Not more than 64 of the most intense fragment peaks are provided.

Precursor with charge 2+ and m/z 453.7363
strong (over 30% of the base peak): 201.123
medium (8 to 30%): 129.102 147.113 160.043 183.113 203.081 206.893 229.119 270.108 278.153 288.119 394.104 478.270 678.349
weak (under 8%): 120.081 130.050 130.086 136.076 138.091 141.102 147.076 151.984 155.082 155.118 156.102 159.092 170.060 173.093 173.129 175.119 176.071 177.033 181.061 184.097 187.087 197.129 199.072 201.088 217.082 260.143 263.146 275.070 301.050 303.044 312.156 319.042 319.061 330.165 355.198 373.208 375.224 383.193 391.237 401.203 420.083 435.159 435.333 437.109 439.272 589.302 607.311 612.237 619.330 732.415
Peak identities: 129.102 is y1-H2O, 130.086 is y1-NH3, 147.113 is y1, 173.093 is internal-AE-CO, 199.072 is internal-ES-H2O, 201.088 is internal-AE, 201.123 is a2, 217.082 is internal-ES, 229.119 is b2, 260.143 is y2-H2O, 270.108 is internal-AES-H2O, 278.153 is y2, 288.119 is internal-AES, 312.156 is internal-ESI-H2O, 330.165 is internal-ESI, 391.237 is y3, 401.203 is internal-LAES, 478.270 is y4, 589.302 is y5-H2O, 607.311 is y5, 678.349 is y6
Matches:
1) DLAESIMK | 0.99
Mods: none
Chemical formula: C38H67N9O14S
Monoisotopic mass: 905.4528 Da
Error: +5.8 ppm
Protein match: L-lactate dehydrogenase A chain (LDHA, P00338)
Observed mass: 905.458 Da
Termini: one end was not made by the enzyme
Order not shown by the fragments: D1-L2

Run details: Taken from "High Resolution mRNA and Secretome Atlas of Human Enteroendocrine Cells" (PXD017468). Sample from Homo sapiens. Sample details: material: organoid conditioned medium; treatment: forskolin; dose: 10 µM; time: 24 h secretion after 5 days differentiation; extract: 10 kDa filtrate, endogenous peptides. The enzyme used for digestion was trypsin. Instrument and fragmentation method: Q Exactive HF, HCD.